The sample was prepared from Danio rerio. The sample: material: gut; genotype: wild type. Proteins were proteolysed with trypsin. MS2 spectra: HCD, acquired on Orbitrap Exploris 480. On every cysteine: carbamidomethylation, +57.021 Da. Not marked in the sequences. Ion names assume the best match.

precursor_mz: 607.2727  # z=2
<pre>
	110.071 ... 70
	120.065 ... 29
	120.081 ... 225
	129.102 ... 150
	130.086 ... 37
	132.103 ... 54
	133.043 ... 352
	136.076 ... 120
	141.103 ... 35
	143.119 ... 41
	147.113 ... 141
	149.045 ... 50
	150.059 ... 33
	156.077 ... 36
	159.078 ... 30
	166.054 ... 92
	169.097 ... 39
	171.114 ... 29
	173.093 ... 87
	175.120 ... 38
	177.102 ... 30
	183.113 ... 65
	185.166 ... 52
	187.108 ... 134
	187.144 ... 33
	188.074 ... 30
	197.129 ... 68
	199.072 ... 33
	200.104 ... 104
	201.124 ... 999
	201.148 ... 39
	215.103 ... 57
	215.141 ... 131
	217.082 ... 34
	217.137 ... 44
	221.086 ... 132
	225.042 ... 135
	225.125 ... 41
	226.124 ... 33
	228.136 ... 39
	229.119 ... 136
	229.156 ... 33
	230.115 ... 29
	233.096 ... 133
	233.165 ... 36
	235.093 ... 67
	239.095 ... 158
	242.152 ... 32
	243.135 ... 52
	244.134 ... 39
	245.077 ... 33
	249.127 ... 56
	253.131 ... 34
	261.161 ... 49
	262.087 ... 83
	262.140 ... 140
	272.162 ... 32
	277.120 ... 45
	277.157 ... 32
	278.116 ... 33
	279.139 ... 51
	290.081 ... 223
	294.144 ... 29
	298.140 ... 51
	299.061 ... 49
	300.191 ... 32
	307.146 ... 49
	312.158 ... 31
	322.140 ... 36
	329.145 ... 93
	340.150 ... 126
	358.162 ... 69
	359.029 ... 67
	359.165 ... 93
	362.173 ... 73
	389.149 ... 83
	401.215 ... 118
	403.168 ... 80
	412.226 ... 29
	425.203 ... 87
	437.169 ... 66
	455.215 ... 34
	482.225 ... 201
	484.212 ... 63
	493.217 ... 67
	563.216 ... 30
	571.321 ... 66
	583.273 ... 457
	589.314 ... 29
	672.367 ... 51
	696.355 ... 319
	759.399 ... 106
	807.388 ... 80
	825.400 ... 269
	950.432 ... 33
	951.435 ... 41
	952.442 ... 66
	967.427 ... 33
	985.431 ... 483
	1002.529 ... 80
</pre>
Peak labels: a2 = 201.124, y8 = 985.431, y5 = 583.273, imm. C(cam) = 133.043, y6 = 696.355, y7 = 825.400, int. CE = 290.081, y4 = 482.225, y1-18 = 129.102, y1 = 147.113, y2 = 262.140, b2 = 229.119, int. IT = 215.141, imm. Y = 136.076, y3 = 425.203, int. CE-28 = 262.087, b3 = 389.149, int. LCE = 403.168, y7-18 = 807.388, int. IT-18 = 197.129, y8^2+ = 493.217, int. TGYD = 437.169, y8-18^2+ = 484.212, int. EI = 243.135, int. EI-18 = 225.125, y1-17 = 130.086, int. TGY = 322.140, int. IT-28 = 187.144, y8-18 = 967.427, int. ITG = 272.162, int. TG = 159.078
Best candidate: DLCEITGYDK
Est. probability: 0.99
Not ruled out: none close
Mods: only the fixed ones | Explained intensity: 55% | Bonds covered: 8 of 9 | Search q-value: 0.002 | Precursor neutral mass: 1212.531 Da | Residues the ladder does not order: D1-L2